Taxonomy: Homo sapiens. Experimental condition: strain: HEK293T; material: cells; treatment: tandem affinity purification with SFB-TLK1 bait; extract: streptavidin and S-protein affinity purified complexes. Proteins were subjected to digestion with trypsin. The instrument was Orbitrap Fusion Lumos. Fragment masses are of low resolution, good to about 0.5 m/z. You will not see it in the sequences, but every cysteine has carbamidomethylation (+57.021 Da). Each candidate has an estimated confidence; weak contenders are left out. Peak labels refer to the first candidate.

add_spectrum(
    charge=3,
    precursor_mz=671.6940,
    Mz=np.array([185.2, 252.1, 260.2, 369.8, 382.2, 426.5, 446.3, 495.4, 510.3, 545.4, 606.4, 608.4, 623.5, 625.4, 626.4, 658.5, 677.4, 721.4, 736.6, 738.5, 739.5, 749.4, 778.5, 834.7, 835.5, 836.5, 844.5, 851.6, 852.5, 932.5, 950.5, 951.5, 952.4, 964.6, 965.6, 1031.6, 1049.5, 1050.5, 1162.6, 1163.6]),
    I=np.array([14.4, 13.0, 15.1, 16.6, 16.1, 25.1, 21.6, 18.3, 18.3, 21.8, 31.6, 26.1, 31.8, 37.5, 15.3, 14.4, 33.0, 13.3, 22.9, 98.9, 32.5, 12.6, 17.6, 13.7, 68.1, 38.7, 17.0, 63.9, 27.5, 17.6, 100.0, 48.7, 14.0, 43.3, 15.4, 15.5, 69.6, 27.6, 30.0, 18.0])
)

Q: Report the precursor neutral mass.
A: With 1.00728 as the proton mass, (m/z − 1.00728) × 3 = 2012.060 Da.

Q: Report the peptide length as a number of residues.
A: Its length is 19 residues.

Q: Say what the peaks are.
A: 260.2 -> y2 +IK; 446.3 -> y4 +GE; 606.4 -> y5 +C; 677.4 -> y6 +A; 778.5 -> y7 +T; 835.5 -> y8 +G; 950.5 -> y9 +D; 1049.5 -> y10 +V; 1162.6 -> y11 +L; 625.4 -> b6; 738.5 -> b7 +I; 369.8 -> b7^2; 851.6 -> b8 +L; 426.5 -> b8^2; 964.6 -> b9 +L; 932.5 -> y9-H2O; 1031.6 -> y10-H2O; 608.4 -> b6-NH3; 721.4 -> b7-NH3; 626.4 -> b6 M+1; 739.5 -> b7 M+1; 836.5 -> y8 M+1; 852.5 -> b8 M+1; 951.5 -> y9 M+1; 965.6 -> b9 M+1; 1050.5 -> y10 M+1; 1163.6 -> y11 M+1

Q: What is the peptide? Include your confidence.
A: DLKPGNILLVDGTACGEIK (confidence 99%)

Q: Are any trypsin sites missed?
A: Count: 0.

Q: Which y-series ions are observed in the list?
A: y2, y4, y5, y6, y7, y8, y9, y10 and y11.

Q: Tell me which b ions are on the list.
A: b6, b7, b8 and b9.

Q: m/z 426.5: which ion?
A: The ion at m/z 426.5 is b8^2, corresponding to the first 8 residues (DLKPGNIL), charge 2+.